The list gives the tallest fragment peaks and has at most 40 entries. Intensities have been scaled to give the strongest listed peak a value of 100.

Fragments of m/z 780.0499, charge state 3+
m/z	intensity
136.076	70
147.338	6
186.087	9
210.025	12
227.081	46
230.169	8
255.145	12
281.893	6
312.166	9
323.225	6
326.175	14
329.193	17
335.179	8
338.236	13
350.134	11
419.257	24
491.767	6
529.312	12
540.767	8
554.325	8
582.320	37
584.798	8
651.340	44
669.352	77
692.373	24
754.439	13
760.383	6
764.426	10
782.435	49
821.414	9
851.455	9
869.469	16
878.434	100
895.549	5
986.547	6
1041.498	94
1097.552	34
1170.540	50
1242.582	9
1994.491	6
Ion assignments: 329.193 [y3 +GPR], 529.312 [y5 +VT], 692.373 [y6 +Y], 821.414 [y7 +E], 878.434 [y8 +G], 1041.498 [y9 +Y], 1170.540 [y10 +E], 419.257 [b1 +(+304.21)-N], 582.320 [b2 +Y], 669.352 [b3 +S], 782.435 [b4 +I], 869.469 [b5 +S], 1097.552 [b7 +NN], 255.145 [y2-17], 312.166 [y3-17], 651.340 [b3-18], 764.426 [b4-18], 851.455 [b5-18], 554.325 [a2], 754.439 [a4], 186.087 [internal NA], 350.134 [internal EYG], 136.076 [imm Y]
Plausible peptides:
1. (+304.21)-NYSISNNAEYGEYVTGPR	0.99
Calculated mass: 2337.1198 Da
Mass error: +3.5 ppm
Intensity explained: 81%
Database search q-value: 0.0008
Order not shown by the fragments: V14-T15, G16-R18

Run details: The proteins were cleaved with trypsin. Instrument of acquisition: Orbitrap Exploris 480. These are deconvoluted peaks, so an ion of higher charge, the precursor included, can appear at its 1+ m/z.